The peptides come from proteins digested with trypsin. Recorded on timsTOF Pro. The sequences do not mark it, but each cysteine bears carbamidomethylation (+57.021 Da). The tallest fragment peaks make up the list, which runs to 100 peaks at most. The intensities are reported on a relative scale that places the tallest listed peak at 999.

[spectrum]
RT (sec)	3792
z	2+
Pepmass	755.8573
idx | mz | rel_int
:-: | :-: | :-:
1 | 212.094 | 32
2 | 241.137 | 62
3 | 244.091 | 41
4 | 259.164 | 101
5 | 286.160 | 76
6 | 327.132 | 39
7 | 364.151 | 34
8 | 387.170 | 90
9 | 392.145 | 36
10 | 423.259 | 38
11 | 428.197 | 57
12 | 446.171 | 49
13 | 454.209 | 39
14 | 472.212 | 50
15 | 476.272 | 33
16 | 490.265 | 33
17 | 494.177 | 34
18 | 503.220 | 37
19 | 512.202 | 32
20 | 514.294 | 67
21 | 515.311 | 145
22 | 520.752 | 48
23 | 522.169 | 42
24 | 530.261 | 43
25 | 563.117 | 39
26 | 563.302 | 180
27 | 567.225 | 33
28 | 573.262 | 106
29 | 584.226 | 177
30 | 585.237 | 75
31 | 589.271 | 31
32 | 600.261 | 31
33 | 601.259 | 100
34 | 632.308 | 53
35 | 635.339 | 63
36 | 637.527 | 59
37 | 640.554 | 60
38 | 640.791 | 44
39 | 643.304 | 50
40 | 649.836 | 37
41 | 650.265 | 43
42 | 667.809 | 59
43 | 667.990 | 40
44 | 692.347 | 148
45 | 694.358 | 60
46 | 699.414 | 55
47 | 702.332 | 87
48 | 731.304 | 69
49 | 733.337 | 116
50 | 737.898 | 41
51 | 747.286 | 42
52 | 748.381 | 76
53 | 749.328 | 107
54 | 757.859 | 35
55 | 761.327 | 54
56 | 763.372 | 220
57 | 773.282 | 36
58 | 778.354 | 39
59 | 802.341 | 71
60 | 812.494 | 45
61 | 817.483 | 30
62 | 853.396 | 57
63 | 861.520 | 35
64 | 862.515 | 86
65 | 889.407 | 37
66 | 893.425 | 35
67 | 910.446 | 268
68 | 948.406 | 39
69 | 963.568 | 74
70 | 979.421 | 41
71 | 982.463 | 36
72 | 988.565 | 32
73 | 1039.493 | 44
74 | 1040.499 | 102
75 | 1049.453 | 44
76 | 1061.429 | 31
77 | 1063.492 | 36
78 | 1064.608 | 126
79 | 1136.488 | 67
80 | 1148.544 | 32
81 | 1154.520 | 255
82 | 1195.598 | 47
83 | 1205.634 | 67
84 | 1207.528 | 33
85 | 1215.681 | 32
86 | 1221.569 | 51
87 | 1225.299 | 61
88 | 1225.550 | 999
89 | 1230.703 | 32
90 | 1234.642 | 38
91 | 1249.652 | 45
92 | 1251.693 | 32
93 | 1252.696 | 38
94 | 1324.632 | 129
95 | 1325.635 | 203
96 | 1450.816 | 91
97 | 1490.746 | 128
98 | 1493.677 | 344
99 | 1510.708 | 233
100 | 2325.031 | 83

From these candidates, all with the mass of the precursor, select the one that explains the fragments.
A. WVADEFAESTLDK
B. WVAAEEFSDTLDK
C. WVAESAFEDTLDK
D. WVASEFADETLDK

Answer: A

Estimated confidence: secure, 99%
Peak assignments: 476.272 -> y4; 563.302 -> y5; 692.347 -> y6; 763.372 -> y7; 910.446 -> y8; 1039.493 -> y9; 1154.520 -> y10; 1225.550 -> y11; 1324.632 -> y12; 286.160 -> b2; 472.212 -> b4; 601.259 -> b5; 948.406 -> b8; 1136.488 -> b10; 893.425 -> y8-17; 1207.528 -> y11-18; 454.209 -> b4-18; 573.262 -> a5; 1510.708 -> p; 392.145 -> internal DEF; 1325.635 -> y12 isotope